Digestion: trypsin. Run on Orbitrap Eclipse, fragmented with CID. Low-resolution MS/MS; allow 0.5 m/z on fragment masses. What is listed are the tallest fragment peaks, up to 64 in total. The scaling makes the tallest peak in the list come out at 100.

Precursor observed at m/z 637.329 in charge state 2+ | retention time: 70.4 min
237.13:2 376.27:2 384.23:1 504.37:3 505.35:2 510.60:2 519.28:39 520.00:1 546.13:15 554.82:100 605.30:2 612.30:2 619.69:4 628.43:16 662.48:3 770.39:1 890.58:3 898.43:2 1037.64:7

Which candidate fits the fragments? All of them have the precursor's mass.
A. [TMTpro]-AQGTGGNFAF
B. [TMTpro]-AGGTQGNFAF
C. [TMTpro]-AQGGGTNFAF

A, which is [TMTpro]-AQGTGGNFAF. Matched ions (b and y): 11 for A, 7 for B and 8 for C.

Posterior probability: 0.99
Matched peaks:
237.13 → y2
376.27 → b1
384.23 → y3
504.37 → b2
612.30 → y6
628.43 → precursor-H2O 2+
662.48 → b4
770.39 → y8
890.58 → b7
898.43 → y9
1037.64 → b8